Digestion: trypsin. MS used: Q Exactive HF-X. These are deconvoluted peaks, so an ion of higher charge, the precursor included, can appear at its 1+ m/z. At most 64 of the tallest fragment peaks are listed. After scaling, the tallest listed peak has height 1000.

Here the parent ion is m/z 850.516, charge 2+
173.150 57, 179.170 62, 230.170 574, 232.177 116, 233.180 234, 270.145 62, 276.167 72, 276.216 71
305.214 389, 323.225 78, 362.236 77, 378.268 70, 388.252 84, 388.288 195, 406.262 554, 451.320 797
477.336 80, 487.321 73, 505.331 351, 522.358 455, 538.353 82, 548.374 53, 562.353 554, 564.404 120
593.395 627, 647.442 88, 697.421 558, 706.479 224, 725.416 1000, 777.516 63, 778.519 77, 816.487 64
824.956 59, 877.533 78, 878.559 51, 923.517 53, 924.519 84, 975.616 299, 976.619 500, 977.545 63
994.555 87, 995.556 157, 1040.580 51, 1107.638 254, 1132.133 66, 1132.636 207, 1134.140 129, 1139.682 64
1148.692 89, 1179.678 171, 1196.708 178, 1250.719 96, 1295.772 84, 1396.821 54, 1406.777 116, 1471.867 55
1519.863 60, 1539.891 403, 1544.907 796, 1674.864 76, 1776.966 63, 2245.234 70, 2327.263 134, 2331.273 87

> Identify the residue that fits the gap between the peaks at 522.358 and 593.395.
The peaks are 71.037 apart, matching alanine (A) with residue mass 71.037.

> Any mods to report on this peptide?
Yes, a TMTpro tag on the N-terminus and a TMTpro tag on K11.

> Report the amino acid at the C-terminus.
K = lysine.

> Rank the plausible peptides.
1. [+304.2071]-TVGYPTAIAAK[+304.2071] - 0.99

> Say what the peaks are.
451.320 [y1+], 522.358 [y2+], 593.395 [y3+], 706.479 [y4+], 777.516 [y5+], 878.559 [y6+], 975.616 [y7+], 406.262 [b1+], 505.331 [b2+], 562.353 [b3+], 725.416 [b4+], 923.517 [b6+], 994.555 [b7+], 1107.638 [b8+], 487.321 [b2-H2O+], 378.268 [a1+], 477.336 [a2+], 697.421 [a4+], 270.145 [int(PTA)], 305.214 [whole tag]

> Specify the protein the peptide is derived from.
Alpha-aminoadipic semialdehyde synthase, mitochondrial-like (LOC103060009, A0A9F2RAG2), residues 110 to 120.

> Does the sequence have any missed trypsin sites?
Zero missed sites.

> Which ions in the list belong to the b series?
b1, b2, b3, b4, b6, b7 and b8.

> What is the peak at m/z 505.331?
For m/z 505.331, the assignment is b2+: the first 2 residues (TV), charge 1+.